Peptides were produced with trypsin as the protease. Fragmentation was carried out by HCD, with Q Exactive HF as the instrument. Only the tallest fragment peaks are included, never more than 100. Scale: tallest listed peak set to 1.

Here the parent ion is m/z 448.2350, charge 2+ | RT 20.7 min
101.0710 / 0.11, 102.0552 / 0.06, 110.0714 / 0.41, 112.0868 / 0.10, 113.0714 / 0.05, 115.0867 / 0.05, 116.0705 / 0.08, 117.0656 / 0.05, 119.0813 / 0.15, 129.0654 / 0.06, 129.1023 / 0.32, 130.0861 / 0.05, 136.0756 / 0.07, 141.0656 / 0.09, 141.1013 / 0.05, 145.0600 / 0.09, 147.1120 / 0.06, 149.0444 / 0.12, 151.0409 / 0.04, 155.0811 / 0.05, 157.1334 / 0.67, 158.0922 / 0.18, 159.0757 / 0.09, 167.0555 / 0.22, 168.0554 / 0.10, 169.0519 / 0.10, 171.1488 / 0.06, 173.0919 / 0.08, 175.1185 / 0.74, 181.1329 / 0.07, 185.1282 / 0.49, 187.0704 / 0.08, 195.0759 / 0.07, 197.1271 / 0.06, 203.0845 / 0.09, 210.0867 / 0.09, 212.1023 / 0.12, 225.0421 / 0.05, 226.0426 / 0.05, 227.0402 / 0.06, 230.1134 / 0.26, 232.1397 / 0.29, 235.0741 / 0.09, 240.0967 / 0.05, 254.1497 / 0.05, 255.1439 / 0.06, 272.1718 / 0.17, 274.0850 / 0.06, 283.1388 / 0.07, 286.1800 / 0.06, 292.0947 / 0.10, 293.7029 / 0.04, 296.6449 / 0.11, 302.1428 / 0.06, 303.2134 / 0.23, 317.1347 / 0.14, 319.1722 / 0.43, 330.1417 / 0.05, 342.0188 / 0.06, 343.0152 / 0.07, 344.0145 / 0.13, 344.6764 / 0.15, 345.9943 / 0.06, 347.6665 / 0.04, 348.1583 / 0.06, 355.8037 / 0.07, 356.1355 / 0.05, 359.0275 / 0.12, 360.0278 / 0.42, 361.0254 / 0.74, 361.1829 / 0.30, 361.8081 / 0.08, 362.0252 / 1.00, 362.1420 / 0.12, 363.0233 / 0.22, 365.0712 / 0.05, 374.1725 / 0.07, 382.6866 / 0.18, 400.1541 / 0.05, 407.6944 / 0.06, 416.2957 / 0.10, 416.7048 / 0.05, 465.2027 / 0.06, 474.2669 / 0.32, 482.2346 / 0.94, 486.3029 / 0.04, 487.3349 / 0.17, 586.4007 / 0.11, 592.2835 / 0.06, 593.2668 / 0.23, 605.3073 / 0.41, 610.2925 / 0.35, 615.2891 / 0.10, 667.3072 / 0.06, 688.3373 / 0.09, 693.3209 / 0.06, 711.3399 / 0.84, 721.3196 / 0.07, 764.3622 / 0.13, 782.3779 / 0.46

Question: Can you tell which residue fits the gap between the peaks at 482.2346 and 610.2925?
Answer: Gap of 128.0579 observed, consistent with residue mass 128.0586 for glutamine (Q).

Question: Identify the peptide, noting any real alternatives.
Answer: LATQYGSR, probability 99%

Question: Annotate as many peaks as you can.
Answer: y1 = 175.12; y3 = 319.17; y4 = 482.23; y5 = 610.29; y6 = 711.34; y7 = 782.38; b2 = 185.13; y1-NH3 = 158.09; y3-NH3 = 302.14; y5-H2O = 592.28; y5-NH3 = 593.27; y5-H2O++ = 296.64; y7-H2O = 764.36; y7-H2O++ = 382.69; a2 = 157.13; imm(Q) = 101.07; imm(R-NH3) = 112.09; imm(Y) = 136.08